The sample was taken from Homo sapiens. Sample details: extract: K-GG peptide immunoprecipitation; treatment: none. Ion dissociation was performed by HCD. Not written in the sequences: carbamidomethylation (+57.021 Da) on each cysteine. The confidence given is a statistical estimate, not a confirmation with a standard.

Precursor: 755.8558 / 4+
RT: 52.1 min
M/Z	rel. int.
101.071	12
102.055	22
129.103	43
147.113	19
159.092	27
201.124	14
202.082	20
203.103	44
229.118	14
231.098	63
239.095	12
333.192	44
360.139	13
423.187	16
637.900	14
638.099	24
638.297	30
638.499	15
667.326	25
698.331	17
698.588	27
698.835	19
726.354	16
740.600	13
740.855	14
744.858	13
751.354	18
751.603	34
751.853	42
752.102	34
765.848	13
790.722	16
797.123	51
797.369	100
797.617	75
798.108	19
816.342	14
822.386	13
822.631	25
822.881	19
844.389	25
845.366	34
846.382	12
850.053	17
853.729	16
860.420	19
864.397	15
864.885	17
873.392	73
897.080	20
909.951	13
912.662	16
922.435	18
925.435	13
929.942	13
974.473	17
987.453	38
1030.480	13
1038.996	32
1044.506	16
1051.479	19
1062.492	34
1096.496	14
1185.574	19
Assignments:
y1	147.113
y2	333.192
y7	922.435
y8	1051.479
y11++	667.326
y14++	860.420
y15++	909.951
y16++	974.473
y17++	1038.996
y23++++	698.331
b2	231.098
b7	845.366
b7++	423.187
b14++	844.389
b22+++	853.729
y1-H2O	129.103
y17-NH3++	1030.480
a2	203.103
prec-H2O++++	751.354
prec-NH3++++	751.603
imm. E	102.055
imm. W	159.092
prec-NH3++++ isotope	751.853
prec-NH3++++ 2nd isotope	752.102
Plausible peptides:
* TENKENEVEEVKEEGPKEMTLDEWK (prob. 99%)
Modifications: none
Elemental formula: C128H202N32O50S
Theoretical neutral mass: 3019.3968 Da
Matched intensity: 41%
Bonds covered: 12 of 24
Protein match: SERPINE1 mRNA-binding protein 1 (SERBP1, Q8NC51)
Location: 270-294
Taxon: Homo sapiens
Residues the ladder does not order: T1-E2, N3-E7, K12-E14, G15-K17, M19-D22